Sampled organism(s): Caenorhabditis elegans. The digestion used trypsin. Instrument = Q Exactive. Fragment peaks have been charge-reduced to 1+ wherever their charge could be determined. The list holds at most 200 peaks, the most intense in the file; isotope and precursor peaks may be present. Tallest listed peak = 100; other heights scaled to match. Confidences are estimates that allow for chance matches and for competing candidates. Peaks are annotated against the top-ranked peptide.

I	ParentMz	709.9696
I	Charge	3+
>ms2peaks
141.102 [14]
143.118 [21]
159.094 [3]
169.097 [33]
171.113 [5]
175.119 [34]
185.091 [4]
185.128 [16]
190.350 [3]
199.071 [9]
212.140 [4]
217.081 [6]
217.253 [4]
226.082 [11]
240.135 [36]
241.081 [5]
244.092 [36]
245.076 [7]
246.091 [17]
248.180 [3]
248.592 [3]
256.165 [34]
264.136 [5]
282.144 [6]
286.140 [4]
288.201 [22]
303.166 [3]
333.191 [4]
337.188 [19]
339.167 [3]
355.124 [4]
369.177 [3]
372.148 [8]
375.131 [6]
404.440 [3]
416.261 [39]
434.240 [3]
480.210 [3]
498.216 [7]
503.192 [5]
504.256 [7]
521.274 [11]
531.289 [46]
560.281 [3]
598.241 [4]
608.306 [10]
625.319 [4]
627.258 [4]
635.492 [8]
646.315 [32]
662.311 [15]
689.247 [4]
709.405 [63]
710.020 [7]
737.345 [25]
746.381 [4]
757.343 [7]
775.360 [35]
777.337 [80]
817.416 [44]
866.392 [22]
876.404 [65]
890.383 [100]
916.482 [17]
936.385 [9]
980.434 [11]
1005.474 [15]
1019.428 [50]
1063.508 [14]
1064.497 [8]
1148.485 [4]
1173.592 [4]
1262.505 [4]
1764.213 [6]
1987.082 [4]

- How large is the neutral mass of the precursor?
  Multiplying (m/z − 1.00728) by 3 gives a neutral mass of 2126.887 Da.

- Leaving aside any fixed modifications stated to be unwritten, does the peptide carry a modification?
  No, none to report.

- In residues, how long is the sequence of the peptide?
  20 amino acid residues.

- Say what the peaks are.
  141.102 a2
169.097 b2
175.119 y1
185.091 internal PS
185.128 internal AI
199.071 internal SE-H2O
212.140 a3
217.081 internal SE
226.082 internal EN-H2O
240.135 b3
244.092 internal EN
245.076 internal ED
264.136 internal PPS-H2O
282.144 internal PPS
288.201 y2
337.188 b4
369.177 internal PPSS
416.261 y4
434.240 b5
498.216 internal PPSSE
521.274 b6
531.289 y5
608.306 b7
646.315 y6
737.345 b8
757.343 y7-H2O
775.360 y7
866.392 b9
890.383 y8
936.385 y17-NH3++
980.434 b10
1019.428 y9
1148.485 y10
1262.505 y11

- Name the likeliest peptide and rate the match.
  PAAPPSSEENEEDEDDGAIR
P(correct): 0.99
Alternative assignments: n/a

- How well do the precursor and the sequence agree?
  With a calculated m/z of 709.9698, the error comes to -0.3 ppm.

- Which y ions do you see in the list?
  y1, y2, y4, y5, y6, y7, y8, y9, y10 and y11.

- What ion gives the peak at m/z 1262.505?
  m/z 1262.505: y11, the last 11 residues (NEEDEDDGAIR), charge 1+.

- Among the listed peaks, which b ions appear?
  b2, b3, b4, b5, b6, b7, b8, b9 and b10.